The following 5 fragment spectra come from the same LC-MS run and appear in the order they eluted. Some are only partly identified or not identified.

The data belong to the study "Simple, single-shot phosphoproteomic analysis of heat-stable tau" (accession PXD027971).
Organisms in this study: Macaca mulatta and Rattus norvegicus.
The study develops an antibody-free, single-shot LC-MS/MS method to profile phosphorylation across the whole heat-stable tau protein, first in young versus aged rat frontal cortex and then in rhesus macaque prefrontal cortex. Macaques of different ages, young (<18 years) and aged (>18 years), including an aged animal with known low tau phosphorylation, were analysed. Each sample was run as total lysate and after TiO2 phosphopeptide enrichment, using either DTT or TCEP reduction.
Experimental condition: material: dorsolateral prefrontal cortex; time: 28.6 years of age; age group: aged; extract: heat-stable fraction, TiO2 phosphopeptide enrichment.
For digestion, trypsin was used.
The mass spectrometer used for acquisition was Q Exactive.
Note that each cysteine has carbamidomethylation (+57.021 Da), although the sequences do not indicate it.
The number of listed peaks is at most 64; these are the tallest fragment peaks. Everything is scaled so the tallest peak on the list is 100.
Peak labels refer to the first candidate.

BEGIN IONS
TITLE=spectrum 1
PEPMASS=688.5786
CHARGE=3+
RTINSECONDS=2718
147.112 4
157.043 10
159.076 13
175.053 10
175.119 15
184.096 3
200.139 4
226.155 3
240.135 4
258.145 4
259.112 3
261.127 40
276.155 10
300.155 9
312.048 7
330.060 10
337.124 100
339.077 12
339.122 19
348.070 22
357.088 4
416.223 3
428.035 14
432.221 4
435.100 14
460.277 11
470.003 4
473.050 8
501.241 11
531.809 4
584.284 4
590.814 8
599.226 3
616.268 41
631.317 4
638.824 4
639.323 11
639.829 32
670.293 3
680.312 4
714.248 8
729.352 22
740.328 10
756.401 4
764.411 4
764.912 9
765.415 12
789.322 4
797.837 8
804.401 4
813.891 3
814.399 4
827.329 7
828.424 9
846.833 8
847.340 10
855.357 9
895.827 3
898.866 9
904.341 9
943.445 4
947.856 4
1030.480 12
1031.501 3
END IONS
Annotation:
y5-H3PO4: 616.268
y6-H3PO4: 729.352
y1: 175.119
b2: 159.076
y9-H3PO4: 1030.480
y4-H3PO4: 501.241
y14-H3PO4^2 isotope: 847.340
y15-H3PO4^2: 904.341
y7-H3PO4: 828.424
y5: 714.248
y14-H3PO4^2: 846.833
y6: 827.329
y8-H3PO4: 943.445
y16-H3PO4^2: 947.856
y3: 432.221
y13-H3PO4^2: 789.322
y14^2: 895.827
y4: 599.226
Rank 1: ASDDS(ph)NEHSDVIDS(ph)QER, 0.95
Molecular formula: C73H116N24O42P2; Explained intensity: 28%; From protein: Osteopontin isoform a (SPP1, F7F5M6); Taxon: Macaca mulatta

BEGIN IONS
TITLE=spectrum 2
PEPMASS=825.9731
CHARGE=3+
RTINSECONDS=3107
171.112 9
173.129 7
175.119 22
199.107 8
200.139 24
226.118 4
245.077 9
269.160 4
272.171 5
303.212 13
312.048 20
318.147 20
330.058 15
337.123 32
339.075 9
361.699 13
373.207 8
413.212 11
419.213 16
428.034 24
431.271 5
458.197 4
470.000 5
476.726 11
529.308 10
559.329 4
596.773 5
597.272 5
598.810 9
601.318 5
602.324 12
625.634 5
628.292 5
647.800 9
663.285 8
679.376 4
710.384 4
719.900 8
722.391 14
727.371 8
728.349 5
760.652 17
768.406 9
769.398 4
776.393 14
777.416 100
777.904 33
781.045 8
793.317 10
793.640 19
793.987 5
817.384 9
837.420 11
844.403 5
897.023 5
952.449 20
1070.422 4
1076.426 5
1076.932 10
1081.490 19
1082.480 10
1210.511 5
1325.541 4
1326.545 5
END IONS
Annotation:
y1: 175.119
y7: 952.449
y8: 1081.490
y6^2: 419.213
y5: 722.391
y2: 303.212
y5^2: 361.699
y6: 837.420
y7^2: 476.726
parent-H3PO4^3: 793.317
y10^2: 663.285
b2-NH3: 199.107
y10 isotope: 1326.545
b6-H3PO4: 628.292
y3: 431.271
y4: 559.329
y10: 1325.541
Rank 1: KSLDS(ph)DES(ph)EDEEDDYQQKR, 0.75 / KS(ph)LDSDES(ph)EDEEDDYQQKR, 0.20
From protein: PDGFA associated protein 1 (PDAP1, F7BKG0); Taxon: Macaca mulatta

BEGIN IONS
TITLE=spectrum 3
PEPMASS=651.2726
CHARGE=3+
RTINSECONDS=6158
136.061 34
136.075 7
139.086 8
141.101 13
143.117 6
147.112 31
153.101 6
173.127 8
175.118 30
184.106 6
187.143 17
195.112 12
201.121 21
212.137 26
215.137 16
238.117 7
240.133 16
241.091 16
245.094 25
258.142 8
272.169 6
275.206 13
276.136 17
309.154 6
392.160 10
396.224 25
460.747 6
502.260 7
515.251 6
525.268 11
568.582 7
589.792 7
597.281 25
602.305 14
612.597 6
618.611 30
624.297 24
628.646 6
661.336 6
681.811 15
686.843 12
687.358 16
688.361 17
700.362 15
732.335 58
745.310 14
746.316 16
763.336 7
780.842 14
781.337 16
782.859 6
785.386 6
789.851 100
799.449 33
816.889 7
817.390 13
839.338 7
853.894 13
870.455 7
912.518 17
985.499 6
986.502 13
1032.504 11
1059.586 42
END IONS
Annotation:
y13-H3PO4^2: 789.851
y12-H3PO4^2: 732.335
parent-H3PO4^3: 618.611
y1: 175.118
b2-CH4SO: 212.137
y6^2: 396.224
y10-H3PO4^2: 624.297
b2: 276.136
y11-H3PO4^2: 681.811
y14-H3PO4^2: 853.894
y8^2: 525.268
y8-NH3: 1032.504
y9^2: 589.792
y7^2: 460.747
y5-NH3: 661.336
Rank 1: M(ox)KDTDS(ph)EEEIREAFR, 0.99
Molecular formula: C76H123N22O34PS; Explained intensity: 37%

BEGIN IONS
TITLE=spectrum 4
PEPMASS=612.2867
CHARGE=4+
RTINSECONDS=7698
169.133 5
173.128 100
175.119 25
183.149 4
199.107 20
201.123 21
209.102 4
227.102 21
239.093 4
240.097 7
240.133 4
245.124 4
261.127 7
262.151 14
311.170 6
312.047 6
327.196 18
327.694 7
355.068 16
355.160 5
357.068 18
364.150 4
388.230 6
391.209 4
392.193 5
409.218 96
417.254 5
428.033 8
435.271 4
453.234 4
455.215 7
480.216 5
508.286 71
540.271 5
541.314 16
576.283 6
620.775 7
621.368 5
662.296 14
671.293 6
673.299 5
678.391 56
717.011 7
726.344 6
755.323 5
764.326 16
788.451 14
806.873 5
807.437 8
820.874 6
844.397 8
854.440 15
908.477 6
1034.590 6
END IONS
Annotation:
a2: 173.128
y3: 409.218
y4: 508.286
y6: 678.391
y1: 175.119
internal-PE: 227.102
b2: 201.123
internal-PE-CO: 199.107
y2: 262.151
y7: 807.437
b8-NH3^2: 455.215
internal-PELDRD: 726.344
y8: 908.477
y3-NH3: 392.193
y5: 621.368
y3-H2O: 391.209
y2-NH3: 245.124
Rank 1: SLPELDRDKS(ph)DSDTEGLVFSR, 0.45 / SLPELDRDKSDS(ph)DTEGLVFSR, 0.40 / S(ph)LPELDRDKSDSDTEGLVFSR, 0.05

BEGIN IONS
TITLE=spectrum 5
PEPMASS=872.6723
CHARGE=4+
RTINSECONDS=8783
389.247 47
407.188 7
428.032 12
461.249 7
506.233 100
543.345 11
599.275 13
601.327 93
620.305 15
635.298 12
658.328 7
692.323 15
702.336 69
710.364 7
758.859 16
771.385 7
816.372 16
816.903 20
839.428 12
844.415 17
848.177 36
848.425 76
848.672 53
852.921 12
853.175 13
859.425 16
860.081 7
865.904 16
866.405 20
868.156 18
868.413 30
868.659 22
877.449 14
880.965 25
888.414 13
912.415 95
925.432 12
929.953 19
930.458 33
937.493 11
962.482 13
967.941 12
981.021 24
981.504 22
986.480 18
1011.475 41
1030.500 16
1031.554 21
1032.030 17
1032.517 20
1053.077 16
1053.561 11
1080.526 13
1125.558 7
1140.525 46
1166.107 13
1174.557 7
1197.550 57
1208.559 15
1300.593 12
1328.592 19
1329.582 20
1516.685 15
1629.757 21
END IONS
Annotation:
b4: 506.233
b8: 912.415
y5: 601.327
parent-H3PO4^4 isotope: 848.425
b11: 1197.550
parent-H3PO4^4 2nd isotope: 848.672
y3: 389.247
b10: 1140.525
b9: 1011.475
parent-H3PO4^4: 848.177
y15^2 isotope: 930.458
parent-NH3^4: 868.413
y15-H3PO4^2: 880.965
y17-H3PO4^2: 981.021
parent-NH3^4 isotope: 868.659
b15: 1629.757
y18-H3PO4^2: 1031.554
y14^2 isotope: 866.405
b12: 1328.592
y15^2: 929.953
b18^2: 986.480
parent-H2O^4: 868.156
y13^2: 816.372
y14^2: 865.904
y12^2: 758.859
y22^3: 859.425
b14: 1516.685
y15^3: 620.305
b11^2: 599.275
y18^2: 1080.526
a12: 1300.593
internal-PPPDVE: 635.298
y16-H3PO4^2: 937.493
y20^2: 1174.557
y7-H3PO4: 771.385
internal-PPPD: 407.188
Rank 1: (ac)-SYGRPPPDVEGMTSLKVDNLTYRTS(ph)PDTLR, 0.90 / (ac)-SYGRPPPDVEGMTSLKVDNLTYRT(ph)SPDTLR, 0.05
Molecular formula: C147H236N41O53PS; Explained intensity: 72%